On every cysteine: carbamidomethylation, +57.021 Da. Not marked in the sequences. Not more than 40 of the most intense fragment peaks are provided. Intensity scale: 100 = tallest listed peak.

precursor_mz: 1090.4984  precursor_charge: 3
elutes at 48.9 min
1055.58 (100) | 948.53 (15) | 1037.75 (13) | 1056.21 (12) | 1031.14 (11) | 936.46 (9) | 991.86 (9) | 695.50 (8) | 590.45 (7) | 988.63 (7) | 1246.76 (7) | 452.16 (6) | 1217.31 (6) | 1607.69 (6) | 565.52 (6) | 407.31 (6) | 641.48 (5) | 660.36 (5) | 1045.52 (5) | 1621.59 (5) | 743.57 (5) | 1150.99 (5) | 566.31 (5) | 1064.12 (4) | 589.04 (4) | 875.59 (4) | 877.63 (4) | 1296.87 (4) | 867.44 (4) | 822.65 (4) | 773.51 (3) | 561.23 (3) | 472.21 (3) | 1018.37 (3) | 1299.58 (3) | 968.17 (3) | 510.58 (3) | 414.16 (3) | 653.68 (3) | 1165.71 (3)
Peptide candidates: no reliable match
Observed mass: 3268.473 Da

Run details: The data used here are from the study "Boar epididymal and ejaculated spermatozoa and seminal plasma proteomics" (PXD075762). Sample from Sus scrofa domesticus. Sample conditions: strain: Pietrain; material: epididymal spermatozoa; health: mature fertile; fraction: gel band 18; extract: SDS extraction, SDS-PAGE in-gel tryptic digest. Digestion enzyme: trypsin. MS instrument: LTQ Orbitrap Velos | fragmentation: CID. The fragment scans are low resolution (about ±0.5 m/z).